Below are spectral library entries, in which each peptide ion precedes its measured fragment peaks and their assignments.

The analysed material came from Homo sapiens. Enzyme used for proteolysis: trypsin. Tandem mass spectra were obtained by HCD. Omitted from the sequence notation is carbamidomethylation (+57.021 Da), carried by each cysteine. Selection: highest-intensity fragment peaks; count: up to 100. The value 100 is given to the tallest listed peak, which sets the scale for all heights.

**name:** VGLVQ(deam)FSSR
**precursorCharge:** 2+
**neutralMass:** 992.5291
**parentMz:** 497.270
   Ion m/z     I(rel) assignment
   120.081          2     imm. F
   129.102          5        a2+
   143.117          5 internal GL-CO
   147.113          1
   157.097         12        b2+
   158.090          2    y1-NH3+
   171.112          4 internal GL
   175.118          7        y1+
   185.164         15 internal LV-CO
   199.180          1
   201.123          2 internal VQ(deam)-CO
   213.159          6 internal LV
   217.063          1
   225.159         11
   228.133          2
   229.117          6 internal VQ(deam)
   231.112          1
   242.186          2        a3+
   245.123          3    y2-NH3+
   256.164          1
   262.085          2
   262.150          3        y2+
   270.180         41        b3+
   303.651          1
   324.229          1
   332.155          4    y3-NH3+
   341.254         10        a4+
   349.182         15        y3+
   353.217          1
   361.153          1
   362.685          2       y6++
   369.248          3        b4+
   371.228          1
   399.222          3 internal GLVQ(deam)
   478.239          1    y4-H2O+
   479.222          3    y4-NH3+
   488.262          1 prec-H2O++
   517.298          2
   518.300          2
   606.298          2
   607.282         13    y5-H2O+
   624.308         22
   625.293        100        y5+
   630.379          2
   631.388          3
   689.340          1
   706.350          2    y6-H2O+
   723.375         15
   724.360         71        y6+
   730.447          1
   819.429          1        b8+
   836.456          3
   837.444         14        y7+
   876.458          2    y8-H2O+
   877.449          2
   893.479         10
   894.466         51        y8+
Chance of being right: 0.99